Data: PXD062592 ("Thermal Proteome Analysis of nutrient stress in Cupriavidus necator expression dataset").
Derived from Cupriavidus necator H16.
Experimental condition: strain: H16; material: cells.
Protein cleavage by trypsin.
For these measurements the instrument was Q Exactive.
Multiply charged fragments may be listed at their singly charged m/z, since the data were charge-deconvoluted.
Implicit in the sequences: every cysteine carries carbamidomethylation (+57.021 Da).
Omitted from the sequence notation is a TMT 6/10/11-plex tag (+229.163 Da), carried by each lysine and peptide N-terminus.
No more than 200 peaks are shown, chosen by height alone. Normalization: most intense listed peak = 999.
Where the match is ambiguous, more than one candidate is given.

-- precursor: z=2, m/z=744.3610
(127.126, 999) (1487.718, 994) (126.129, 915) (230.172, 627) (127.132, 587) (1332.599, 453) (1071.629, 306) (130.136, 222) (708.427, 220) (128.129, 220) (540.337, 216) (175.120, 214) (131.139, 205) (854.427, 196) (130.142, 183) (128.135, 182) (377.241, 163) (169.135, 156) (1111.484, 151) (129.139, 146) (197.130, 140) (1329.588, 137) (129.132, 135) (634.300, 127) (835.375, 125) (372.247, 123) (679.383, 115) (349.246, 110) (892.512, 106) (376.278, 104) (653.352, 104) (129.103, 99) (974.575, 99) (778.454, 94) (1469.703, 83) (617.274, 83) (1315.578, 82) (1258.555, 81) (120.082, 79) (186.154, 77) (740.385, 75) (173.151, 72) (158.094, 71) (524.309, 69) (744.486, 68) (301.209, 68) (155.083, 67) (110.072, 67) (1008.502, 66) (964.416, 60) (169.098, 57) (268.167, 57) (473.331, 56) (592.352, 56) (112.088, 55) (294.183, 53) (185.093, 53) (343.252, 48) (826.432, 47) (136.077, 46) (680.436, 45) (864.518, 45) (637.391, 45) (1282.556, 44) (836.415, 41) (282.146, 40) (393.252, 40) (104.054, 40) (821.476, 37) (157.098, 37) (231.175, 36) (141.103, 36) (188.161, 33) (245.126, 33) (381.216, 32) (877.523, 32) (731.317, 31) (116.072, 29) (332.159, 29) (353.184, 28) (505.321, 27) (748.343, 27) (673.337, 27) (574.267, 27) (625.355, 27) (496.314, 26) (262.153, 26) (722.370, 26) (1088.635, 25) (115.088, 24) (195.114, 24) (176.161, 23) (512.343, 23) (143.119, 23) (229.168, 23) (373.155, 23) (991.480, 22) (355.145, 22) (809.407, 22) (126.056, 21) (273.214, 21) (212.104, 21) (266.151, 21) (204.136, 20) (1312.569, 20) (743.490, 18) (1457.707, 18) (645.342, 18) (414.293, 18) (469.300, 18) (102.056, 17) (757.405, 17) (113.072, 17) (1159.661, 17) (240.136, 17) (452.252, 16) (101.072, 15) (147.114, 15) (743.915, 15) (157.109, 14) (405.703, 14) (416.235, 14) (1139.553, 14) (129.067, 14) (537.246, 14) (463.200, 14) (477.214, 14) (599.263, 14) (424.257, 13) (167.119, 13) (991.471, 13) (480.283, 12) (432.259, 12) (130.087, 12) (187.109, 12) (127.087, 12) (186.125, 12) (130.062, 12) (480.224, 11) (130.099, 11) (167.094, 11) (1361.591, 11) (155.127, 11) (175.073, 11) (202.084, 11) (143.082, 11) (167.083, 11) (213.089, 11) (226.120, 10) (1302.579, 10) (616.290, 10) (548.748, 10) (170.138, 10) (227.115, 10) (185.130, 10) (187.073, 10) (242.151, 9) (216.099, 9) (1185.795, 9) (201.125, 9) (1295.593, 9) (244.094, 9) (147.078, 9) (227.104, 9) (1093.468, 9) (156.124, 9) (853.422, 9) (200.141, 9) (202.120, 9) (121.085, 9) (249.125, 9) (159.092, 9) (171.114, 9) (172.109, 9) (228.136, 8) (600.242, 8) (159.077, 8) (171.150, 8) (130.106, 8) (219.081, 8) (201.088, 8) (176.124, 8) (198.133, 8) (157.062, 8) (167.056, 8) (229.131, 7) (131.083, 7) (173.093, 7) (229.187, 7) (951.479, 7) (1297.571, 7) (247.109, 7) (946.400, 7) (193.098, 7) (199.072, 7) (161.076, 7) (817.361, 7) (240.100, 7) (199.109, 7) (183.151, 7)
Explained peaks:
175.120	y1
262.153	y2
480.224	y4
537.246	y5
634.300	y6
748.343	y7
835.375	y8
964.416	y9
1111.484	y10
377.241	b1
524.309	b2
653.352	b3
740.385	b4
854.427	b5
951.479	b6
1008.502	b7
1139.553	b8
157.109	y1-18
158.094	y1-17
245.126	y2-17
332.159	y3-17
463.200	y4-17
616.290	y6-18
617.274	y6-17
731.317	y7-17
817.361	y8-18
946.400	y9-18
1093.468	y10-18
722.370	b4-18
836.415	b5-18
991.480	b7-17
1295.593	b10-18
349.246	a1
496.314	a2
625.355	a3
826.432	a5
1487.718	precursor
373.155	internal PGMS
102.056	E immonium
104.054	M immonium
112.088	R-17 immonium
120.082	F immonium
230.172	cleaved tag
126.129	reporter
127.126	reporter
127.132	reporter
128.129	reporter
128.135	reporter
129.132	reporter
129.139	reporter
130.136	reporter
130.142	reporter
131.139	reporter
121.085	F immonium+i
176.124	y1+i
231.175	cleaved tag+i
Top hit: FFESNPGMSSR
Confidence: near certain
Alternative assignments: nothing close
Elemental formula: C62[13C]4H99N16[15N]O20S
Error: -0.2 ppm
Matched intensity: 59%
Measured neutral mass: 1486.707 Da
Order not fixed by the main ion series: none